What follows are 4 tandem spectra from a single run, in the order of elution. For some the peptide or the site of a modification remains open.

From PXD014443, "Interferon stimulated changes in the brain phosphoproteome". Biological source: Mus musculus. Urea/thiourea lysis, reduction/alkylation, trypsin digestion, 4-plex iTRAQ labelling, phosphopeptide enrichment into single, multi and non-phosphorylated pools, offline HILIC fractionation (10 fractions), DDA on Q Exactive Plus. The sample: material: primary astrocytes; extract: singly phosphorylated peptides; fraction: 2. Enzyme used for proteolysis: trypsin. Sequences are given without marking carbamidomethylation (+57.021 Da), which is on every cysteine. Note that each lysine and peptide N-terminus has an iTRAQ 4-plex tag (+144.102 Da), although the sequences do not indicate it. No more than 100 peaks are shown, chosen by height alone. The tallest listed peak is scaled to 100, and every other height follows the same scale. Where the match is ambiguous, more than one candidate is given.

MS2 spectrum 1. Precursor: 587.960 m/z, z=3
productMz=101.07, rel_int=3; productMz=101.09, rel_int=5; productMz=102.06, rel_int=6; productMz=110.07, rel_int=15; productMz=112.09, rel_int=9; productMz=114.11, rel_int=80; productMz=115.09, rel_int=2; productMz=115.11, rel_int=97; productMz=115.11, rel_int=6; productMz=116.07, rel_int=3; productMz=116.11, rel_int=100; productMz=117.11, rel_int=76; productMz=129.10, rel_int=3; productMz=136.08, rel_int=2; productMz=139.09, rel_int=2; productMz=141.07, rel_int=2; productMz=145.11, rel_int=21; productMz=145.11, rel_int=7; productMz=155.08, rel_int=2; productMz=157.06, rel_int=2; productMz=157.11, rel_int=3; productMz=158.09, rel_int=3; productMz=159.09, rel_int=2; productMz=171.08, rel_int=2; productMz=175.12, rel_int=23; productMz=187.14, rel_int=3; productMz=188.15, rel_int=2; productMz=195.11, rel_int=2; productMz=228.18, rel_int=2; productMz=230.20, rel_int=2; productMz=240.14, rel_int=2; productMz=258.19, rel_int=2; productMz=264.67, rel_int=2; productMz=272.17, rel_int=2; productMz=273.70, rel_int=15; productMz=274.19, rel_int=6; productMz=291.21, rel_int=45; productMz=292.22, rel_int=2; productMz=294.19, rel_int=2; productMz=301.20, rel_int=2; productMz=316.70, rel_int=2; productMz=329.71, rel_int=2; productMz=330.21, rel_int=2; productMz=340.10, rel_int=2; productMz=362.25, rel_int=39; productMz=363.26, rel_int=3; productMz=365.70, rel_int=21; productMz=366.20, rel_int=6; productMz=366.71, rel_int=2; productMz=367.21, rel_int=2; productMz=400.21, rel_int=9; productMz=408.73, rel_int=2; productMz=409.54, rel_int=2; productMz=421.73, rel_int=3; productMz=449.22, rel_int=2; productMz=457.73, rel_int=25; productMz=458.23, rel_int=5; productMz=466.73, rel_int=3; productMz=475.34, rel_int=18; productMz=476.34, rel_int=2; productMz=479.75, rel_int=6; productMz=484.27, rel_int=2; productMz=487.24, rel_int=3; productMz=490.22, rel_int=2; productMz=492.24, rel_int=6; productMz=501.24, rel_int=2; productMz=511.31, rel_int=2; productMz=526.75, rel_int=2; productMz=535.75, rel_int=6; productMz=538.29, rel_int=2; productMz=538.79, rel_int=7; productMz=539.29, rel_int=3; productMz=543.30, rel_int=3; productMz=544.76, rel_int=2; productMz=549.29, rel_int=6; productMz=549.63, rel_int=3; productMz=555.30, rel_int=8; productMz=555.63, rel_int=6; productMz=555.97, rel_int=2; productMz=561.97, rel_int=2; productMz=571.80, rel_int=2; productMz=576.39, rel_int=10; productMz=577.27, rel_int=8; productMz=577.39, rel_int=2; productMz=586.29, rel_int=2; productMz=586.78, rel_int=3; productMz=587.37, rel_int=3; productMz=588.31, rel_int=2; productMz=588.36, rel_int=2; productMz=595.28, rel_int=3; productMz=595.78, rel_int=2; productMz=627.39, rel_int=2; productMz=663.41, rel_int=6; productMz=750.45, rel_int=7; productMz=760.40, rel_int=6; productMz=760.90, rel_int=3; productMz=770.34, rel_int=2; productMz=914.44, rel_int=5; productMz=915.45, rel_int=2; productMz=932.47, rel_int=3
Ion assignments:
mz,ion
291.21,y1+ +K
362.25,y2+ +A
475.34,y3+ +L
576.39,y4+ +T
663.41,y5+ +S
750.45,y6+ +S
258.19,b1+ +L
264.67,b3++ +NR
365.70,b5++ +SD
274.19,y1-NH3+
511.31,b3-NH3+
400.21,b6-H3PO4++
914.44,b7-H3PO4+
457.73,b7-H3PO4++
501.24,b8-H3PO4++
544.76,b9-H3PO4++
595.28,b10-H3PO4++
230.20,a1+
555.30,prec-H3PO4+++
112.09,imm(R-NH3)
145.11,cleaved tag
114.11,reporter ion
115.11,reporter ion
115.11,reporter ion
116.11,reporter ion
117.11,reporter ion
292.22,y1+ M+1
363.26,y2+ M+1
366.20,b5++ M+1
458.23,b7-H3PO4++ M+1
476.34,y3+ M+1
555.63,prec-H3PO4+++ M+1
555.97,prec-H3PO4+++ M+2
577.39,y4+ M+1
595.78,b10-H3PO4++ M+1
915.45,b7-H3PO4+ M+1
Best candidate: LNRSDS(ph)DSSTLAK, fairly confident, 95%
Intensity explained: 73%
From protein: Protein WWC2 (Wwc2, Q6NXJ0)

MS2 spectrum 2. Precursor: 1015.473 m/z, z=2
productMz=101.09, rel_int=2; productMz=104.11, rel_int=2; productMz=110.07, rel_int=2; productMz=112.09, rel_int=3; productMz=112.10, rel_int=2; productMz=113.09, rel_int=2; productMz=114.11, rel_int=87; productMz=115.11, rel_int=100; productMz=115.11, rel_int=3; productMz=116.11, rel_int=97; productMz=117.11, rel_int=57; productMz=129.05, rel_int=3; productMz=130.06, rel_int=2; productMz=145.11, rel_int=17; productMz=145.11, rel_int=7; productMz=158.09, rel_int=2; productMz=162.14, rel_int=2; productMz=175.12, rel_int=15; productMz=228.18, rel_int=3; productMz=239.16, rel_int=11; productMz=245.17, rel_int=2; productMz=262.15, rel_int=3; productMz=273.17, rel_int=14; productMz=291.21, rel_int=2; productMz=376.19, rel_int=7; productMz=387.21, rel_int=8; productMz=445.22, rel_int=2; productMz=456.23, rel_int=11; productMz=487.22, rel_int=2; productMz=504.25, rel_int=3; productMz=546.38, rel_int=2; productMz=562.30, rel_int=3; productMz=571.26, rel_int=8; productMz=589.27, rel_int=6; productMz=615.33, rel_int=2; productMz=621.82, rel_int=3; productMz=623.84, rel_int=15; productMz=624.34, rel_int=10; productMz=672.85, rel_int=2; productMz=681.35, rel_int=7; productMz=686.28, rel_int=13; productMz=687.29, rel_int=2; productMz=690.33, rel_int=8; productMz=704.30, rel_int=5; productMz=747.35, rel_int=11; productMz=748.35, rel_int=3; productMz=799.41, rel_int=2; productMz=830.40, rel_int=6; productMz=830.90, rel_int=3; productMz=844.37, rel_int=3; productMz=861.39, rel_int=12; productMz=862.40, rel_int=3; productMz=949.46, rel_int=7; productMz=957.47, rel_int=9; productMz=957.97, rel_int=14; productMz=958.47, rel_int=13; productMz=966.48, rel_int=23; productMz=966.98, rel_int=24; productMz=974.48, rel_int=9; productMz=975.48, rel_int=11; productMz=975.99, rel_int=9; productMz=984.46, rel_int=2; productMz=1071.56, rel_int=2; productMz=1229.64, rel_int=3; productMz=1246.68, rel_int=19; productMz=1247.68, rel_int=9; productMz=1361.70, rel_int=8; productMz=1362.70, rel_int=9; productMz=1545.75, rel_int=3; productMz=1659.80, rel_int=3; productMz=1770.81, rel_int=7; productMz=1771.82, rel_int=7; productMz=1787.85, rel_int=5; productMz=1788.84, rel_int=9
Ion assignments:
mz,ion
175.12,y1+ +R
262.15,y2+ +S
376.19,y3+ +N
504.25,y4+ +Q
690.33,y5+ +W
747.35,y6+ +G
861.39,y7+ +N
974.48,y8+ +L
1246.68,y9+ +K
623.84,y9++
1361.70,y10+ +D
681.35,y10++
273.17,b1+ +Q
387.21,b2+ +N
158.09,y1-NH3+
487.22,y4-NH3+
844.37,y7-NH3+
1229.64,y9-NH3+
615.33,y9-NH3++
672.85,y10-NH3++
1545.75,y12-H3PO4+
1659.80,y13-H3PO4+
830.40,y13-H3PO4++
456.23,b3-H3PO4+
571.26,b4-H3PO4+
686.28,b5-H3PO4+
1071.56,b7-H3PO4+
621.82,b9-H3PO4++
245.17,a1+
966.48,prec-H3PO4++
112.09,imm(R-NH3)
145.11,cleaved tag
114.11,reporter ion
115.11,reporter ion
115.11,reporter ion
116.11,reporter ion
117.11,reporter ion
624.34,y9++ M+1
687.29,b5-H3PO4+ M+1
748.35,y6+ M+1
830.90,y13-H3PO4++ M+1
862.40,y7+ M+1
966.98,prec-H3PO4++ M+1
1247.68,y9+ M+1
1362.70,y10+ M+1
Best candidate: QNS(ph)DDKLNGWQNSR, confident, 99%
Intensity explained: 81%
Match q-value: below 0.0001

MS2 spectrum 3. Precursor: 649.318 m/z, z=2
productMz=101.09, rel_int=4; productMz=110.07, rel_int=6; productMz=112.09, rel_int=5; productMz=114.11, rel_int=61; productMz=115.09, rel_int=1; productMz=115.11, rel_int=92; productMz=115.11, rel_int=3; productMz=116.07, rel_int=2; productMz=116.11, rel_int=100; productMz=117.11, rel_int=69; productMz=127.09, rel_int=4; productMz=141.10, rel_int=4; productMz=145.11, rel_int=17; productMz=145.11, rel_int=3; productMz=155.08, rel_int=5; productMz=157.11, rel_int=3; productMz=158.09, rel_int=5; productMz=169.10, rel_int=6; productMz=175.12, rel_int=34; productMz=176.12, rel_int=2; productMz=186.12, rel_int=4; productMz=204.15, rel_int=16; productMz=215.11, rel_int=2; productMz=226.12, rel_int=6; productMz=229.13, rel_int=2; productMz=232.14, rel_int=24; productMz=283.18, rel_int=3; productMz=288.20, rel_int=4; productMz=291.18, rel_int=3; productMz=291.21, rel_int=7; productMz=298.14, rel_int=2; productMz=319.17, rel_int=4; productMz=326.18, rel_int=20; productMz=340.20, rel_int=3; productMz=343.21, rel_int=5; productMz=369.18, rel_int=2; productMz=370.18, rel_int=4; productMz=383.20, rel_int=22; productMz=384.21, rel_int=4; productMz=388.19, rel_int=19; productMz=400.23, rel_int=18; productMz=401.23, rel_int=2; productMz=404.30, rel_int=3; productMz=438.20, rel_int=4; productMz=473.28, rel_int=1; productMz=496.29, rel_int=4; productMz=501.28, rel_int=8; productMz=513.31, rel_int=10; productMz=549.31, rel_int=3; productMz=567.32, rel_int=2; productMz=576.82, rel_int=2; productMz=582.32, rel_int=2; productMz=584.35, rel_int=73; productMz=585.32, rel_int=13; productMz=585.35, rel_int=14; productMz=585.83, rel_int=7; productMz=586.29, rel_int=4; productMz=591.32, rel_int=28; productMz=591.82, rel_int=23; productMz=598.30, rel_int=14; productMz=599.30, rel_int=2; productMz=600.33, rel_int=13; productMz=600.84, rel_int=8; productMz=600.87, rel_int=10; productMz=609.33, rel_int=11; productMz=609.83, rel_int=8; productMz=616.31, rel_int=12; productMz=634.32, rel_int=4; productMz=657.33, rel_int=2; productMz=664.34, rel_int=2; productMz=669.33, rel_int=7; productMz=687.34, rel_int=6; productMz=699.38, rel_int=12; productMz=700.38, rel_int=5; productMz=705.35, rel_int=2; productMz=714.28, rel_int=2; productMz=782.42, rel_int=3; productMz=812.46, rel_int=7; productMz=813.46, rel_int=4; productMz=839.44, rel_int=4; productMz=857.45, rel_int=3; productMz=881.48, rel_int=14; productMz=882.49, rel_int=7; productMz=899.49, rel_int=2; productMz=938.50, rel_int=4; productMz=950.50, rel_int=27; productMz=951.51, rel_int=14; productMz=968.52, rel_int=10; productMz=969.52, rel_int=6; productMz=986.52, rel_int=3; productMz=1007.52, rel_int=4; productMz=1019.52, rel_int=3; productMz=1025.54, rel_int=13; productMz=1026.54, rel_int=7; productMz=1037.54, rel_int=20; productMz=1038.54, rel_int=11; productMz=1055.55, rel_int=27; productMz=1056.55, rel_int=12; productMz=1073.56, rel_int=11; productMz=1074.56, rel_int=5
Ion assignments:
mz,ion
175.12,y1+ +R
343.21,y3+ +PA
400.23,y4+ +G
513.31,y5+ +L
584.35,y6+ +A
699.38,y7+ +D
812.46,y8+ +L
232.14,b1+ +S
319.17,b2+ +S
714.28,b5+ +S(ph)LD
157.11,y1-H2O+
158.09,y1-NH3+
229.13,y2-NH3+
326.18,y3-NH3+
383.20,y4-NH3+
496.29,y5-NH3+
567.32,y6-NH3+
881.48,y9-H3PO4+
968.52,y10-H3PO4+
388.19,b3-H3PO4+
501.28,b4-H3PO4+
616.31,b5-H3PO4+
687.34,b6-H3PO4+
857.45,b8-H3PO4+
1025.54,b10-H3PO4+
204.15,a1+
291.18,a2+
600.33,prec-H3PO4++
127.09,internal-GP-CO
141.10,internal-PA-CO
155.08,internal-GP
169.10,internal-PA
226.12,internal-GPA
112.09,imm(R-NH3)
145.11,cleaved tag
114.11,reporter ion
115.11,reporter ion
115.11,reporter ion
116.11,reporter ion
117.11,reporter ion
176.12,y1+ M+1
384.21,y4-NH3+ M+1
401.23,y4+ M+1
585.35,y6+ M+1
600.84,prec-H3PO4++ M+1
700.38,y7+ M+1
813.46,y8+ M+1
882.49,y9-H3PO4+ M+1
969.52,y10-H3PO4+ M+1
1026.54,b10-H3PO4+ M+1
Best candidate: SSS(ph)LDALGPAR, fairly confident, 95%
Intensity explained: 69%
From protein: Uncharacterized protein C1orf198 homolog (Q8C3W1)

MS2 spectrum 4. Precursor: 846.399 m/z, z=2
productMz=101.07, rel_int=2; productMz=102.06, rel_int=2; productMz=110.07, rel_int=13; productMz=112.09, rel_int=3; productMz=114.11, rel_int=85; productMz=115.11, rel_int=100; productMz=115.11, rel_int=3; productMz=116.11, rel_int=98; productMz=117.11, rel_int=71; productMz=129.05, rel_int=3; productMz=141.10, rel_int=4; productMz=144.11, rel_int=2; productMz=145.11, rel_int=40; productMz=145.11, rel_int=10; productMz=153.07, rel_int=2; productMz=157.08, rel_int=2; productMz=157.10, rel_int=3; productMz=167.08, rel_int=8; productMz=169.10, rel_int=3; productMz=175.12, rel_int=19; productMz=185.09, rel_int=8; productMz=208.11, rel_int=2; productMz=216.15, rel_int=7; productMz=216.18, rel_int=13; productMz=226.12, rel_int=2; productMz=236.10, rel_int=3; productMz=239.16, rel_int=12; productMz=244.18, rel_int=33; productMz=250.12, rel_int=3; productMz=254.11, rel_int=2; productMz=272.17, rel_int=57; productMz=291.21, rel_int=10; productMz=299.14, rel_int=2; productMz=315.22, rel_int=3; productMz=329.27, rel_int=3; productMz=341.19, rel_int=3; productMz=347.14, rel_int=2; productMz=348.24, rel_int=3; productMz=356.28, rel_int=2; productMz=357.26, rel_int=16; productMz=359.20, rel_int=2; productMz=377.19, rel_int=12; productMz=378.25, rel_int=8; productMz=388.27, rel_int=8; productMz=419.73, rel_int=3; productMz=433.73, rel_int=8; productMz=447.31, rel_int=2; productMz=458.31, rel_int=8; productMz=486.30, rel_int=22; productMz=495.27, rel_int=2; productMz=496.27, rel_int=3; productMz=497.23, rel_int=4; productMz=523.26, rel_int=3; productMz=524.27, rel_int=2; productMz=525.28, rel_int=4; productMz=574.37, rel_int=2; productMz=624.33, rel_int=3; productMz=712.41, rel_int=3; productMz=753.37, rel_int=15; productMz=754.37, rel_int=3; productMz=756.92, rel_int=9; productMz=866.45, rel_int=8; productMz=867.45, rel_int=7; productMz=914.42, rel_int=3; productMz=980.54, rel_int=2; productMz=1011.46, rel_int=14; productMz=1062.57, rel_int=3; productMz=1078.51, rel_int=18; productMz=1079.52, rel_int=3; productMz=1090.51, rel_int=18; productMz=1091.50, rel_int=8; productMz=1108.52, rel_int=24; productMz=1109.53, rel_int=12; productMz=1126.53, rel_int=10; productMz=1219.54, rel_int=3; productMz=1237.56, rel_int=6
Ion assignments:
mz,ion
175.12,y1+ +R
272.17,y2+ +P
244.18,b1+ +V
357.26,b2+ +I
486.30,b3+ +E
341.19,y3-H3PO4+
525.28,y5-H3PO4+
914.42,y9-H3PO4+
1011.46,y10-H3PO4+
1108.52,y11-H3PO4+
1237.56,y12-H3PO4+
216.18,a1+
329.27,a2+
458.31,a3+
141.10,internal-PA-CO
157.10,internal-PS-CO
167.08,internal-PS-H2O
169.10,internal-PA
185.09,internal-PS
102.06,imm(E)
112.09,imm(R-NH3)
145.11,cleaved tag
114.11,reporter ion
115.11,reporter ion
115.11,reporter ion
116.11,reporter ion
117.11,reporter ion
1109.53,y11-H3PO4+ M+1
Best candidate: VIEPPAASCPSS(ph)PR, leaning, 80%; or VIEPPAASCPS(ph)SPR, doubtful, 15%
From protein: Ral guanine nucleotide dissociation stimulator-like 3 (Rgl3, Q3UYI5)